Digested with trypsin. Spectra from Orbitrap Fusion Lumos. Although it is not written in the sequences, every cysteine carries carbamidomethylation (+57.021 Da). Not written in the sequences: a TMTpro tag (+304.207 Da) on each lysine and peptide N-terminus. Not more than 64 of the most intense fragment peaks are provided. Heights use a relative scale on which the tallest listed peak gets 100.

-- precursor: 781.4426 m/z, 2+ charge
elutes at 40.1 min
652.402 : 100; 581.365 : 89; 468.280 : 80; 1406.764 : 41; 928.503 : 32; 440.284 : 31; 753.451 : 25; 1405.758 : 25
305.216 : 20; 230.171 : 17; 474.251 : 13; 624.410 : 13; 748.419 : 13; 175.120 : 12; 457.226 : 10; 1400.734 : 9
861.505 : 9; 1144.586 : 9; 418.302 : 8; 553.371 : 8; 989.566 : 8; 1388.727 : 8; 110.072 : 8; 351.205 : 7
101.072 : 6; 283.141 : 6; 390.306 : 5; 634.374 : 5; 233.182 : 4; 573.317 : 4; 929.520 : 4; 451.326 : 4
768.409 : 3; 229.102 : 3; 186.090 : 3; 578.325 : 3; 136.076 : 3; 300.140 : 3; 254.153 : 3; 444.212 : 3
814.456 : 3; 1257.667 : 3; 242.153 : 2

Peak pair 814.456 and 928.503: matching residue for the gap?
A gap of 114.047 fits asparagine (N), residue mass 114.043.

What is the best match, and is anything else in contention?
LTDNIQVPMAR, probability 99%

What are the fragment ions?
y8: 928.503
cleaved tag: 305.216
y4: 474.251
b4: 748.419
y1: 175.120
y4-NH3: 457.226
b5: 861.505
y10: 1144.586
b1: 418.302
b6: 989.566
Q immonium: 101.072
a1: 390.306
b3: 634.374
y5: 573.317
y7: 814.456

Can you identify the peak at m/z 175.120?
m/z 175.120 corresponds to y1, i.e. the last residue (R), charge 1+.

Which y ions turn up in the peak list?
y1, y4, y5, y7, y8 and y10.

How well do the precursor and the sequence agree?
Theoretical m/z 781.4382; mass error +5.6 ppm.

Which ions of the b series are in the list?
b1, b3, b4, b5 and b6.